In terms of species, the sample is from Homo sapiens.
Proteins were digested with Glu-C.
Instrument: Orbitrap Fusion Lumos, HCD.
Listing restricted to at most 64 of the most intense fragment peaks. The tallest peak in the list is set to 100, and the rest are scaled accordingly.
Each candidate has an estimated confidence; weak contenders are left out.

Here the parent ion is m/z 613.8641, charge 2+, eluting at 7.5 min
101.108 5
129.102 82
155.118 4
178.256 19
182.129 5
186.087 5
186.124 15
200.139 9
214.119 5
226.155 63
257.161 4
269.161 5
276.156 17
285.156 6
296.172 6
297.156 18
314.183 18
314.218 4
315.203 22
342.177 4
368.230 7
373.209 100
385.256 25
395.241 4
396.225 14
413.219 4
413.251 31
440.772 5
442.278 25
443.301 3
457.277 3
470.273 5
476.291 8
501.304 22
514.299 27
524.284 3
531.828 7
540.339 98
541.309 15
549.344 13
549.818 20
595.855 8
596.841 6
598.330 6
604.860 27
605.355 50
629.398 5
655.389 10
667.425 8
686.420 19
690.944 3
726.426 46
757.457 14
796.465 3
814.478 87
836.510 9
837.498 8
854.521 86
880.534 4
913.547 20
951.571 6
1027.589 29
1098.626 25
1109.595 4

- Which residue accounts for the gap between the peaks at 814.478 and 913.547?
  The gap amounts to 99.069; the matching residue is valine (V) at residue mass 99.068.

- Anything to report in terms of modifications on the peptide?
  No modifications to list.

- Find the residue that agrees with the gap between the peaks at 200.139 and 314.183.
  Gap of 114.044 observed, consistent with residue mass 114.043 for asparagine (N).

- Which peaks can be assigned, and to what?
  a1 = 101.108; b2-H2O = 182.129; internal AN = 186.087; internal GK = 186.124; b2 = 200.139; internal NV = 214.119; internal KP = 226.155; internal AGK = 257.161; y2 = 276.156; internal ANV = 285.156; b3-H2O = 296.172; b3-NH3 = 297.156; b3 = 314.183; internal GKK = 314.218; internal ANVG = 342.177; y3 = 373.209; a4 = 385.256; b4-H2O = 395.241; b4-NH3 = 396.225; b4 = 413.251; a5 = 442.278; y9++ = 457.277; b5 = 470.273; b10++ = 476.291; y4 = 501.304; y10++ = 514.299; b6-NH3 = 524.284; b11-NH3++ = 531.828; b11++ = 540.339; b6 = 541.309; y11++ = 549.818; b7 = 598.330; precursor-H2O++ = 604.860; precursor-NH3++ = 605.355; y5 = 629.398; y6 = 686.420; b8 = 726.426; y7 = 757.457; y8-H2O = 796.465; y8 = 814.478; b9-H2O = 836.510; b9-NH3 = 837.498; b9 = 854.521; y9 = 913.547; b10 = 951.571; y10 = 1027.589; y11 = 1098.626

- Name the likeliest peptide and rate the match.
  KANVGAGKKPKE - confident, 99%

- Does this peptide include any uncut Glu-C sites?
  None.